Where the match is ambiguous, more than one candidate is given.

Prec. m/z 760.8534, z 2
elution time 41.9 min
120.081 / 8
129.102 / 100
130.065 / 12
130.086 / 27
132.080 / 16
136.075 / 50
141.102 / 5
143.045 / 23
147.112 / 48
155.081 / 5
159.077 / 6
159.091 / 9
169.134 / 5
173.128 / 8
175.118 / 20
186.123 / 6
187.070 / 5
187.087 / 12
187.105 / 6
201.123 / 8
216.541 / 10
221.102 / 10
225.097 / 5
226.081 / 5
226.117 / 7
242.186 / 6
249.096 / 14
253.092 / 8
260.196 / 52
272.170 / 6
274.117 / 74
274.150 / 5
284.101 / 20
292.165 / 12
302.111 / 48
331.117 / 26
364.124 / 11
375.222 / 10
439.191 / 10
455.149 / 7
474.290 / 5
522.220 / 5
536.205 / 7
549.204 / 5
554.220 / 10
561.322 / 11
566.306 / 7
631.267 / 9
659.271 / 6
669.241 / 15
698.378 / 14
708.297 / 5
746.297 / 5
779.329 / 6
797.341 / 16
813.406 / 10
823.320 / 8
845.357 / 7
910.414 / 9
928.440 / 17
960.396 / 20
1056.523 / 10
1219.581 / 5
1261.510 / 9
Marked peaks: 147.112 y_1+ +K, 260.196 y_2+ +I, 375.222 y_3+ +D, 474.290 y_4+ +V, 561.322 y_5+ +S, 698.378 y_6+ +H, 813.406 y_7+ +D, 928.440 y_8+ +D, 1056.523 y_9+ +K, 1219.581 y_10+ +Y, 302.111 b_2+ +DW, 708.297 b_5+ +YKD, 823.320 b_6+ +D, 960.396 b_7+ +H, 1261.510 b_10+ +SVD, 631.267 b_10++, 129.102 y_1-H2O+, 130.086 y_1-NH3+, 242.186 y_2-H2O+, 910.414 y_8-H2O+, 284.101 b_2-H2O+, 274.117 a_2+, 187.105 int(SV), 225.097 int(HS), 253.092 int(DH), 292.165 int(YK), 439.191 int(DHSV), 455.149 int(DDHS), 522.220 int(YKDD), 136.075 immonium Y, 159.091 immonium W
Hits: {"DWYKDDHSVDIK": "99%"}
Calculated mass: 1519.6943 Da | Mass error: -1.4 ppm | Explained intensity: 67% | Bond coverage: 10 of 11 | Residues whose order the peaks leave open: D1-W2

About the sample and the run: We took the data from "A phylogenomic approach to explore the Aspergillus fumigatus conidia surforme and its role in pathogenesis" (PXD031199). Protease for the digest: trypsin. MS/MS acquired on Q Exactive HF.